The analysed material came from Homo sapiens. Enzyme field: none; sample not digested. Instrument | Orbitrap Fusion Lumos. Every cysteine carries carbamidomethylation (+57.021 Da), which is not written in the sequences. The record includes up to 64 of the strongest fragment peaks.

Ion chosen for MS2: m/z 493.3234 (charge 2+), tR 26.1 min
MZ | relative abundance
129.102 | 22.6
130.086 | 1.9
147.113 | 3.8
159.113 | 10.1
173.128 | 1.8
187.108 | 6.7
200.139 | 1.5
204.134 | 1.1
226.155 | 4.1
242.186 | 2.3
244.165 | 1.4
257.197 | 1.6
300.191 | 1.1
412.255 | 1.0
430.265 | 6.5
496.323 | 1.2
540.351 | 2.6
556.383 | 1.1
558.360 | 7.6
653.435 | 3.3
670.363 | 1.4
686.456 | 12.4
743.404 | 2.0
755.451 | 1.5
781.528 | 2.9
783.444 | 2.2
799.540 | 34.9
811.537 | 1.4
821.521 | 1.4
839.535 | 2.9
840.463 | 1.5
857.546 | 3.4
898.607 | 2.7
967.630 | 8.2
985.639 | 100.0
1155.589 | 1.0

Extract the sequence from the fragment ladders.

With m/z 493.3234 and charge 2+, the precursor has a neutral mass of 984.632 Da.

With water plus a proton (19.018) as the starting point, the y ladder from the C-terminus reads:
y1 147.113: +128.095 = K
y 430.265: +283.152 = a gap that fits P + W (order open)
y 558.360: +128.095 = K
y 686.456: +128.096 = K
y 799.540: +113.084 = L/I
y 898.607: +99.067 = V
From the last y ion up to MH+: 87.03 = S

b ladder as read from the N-terminus, with a proton (1.007) as the base:
b2 187.108: +186.101 = a gap that fits S + V (order open)
b3 300.191: +113.083 = L/I
b5 556.383: +256.192 = perhaps K + K
b6 653.435: +97.052 = P
b8 839.535: +186.100 = a gap that fits S + V (order open)
Delta mass, final b ion to full peptide (MH+ minus water): 128.09 = K

Putting the steps together: SVLKKP{186.100}K. This is not a full sequence. Leu and Ile weigh the same, so both are written L.

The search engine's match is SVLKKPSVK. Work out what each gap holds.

- SV: calculated 186.100, observed 186.100
The peptide's calculated mass is 984.633 Da.

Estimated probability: 0.99
Ions assigned: 147.11 = y1, 430.27 = y4, 558.36 = y5, 686.46 = y6, 799.54 = y7, 898.61 = y8, 187.11 = b2, 300.19 = b3, 556.38 = b5, 653.44 = b6, 839.54 = b8, 129.10 = y1-H2O, 130.09 = y1-NH3, 412.26 = y4-H2O, 540.35 = y5-H2O, 781.53 = y7-H2O, 821.52 = b8-H2O, 159.11 = a2, 811.54 = a8, 985.64 = parent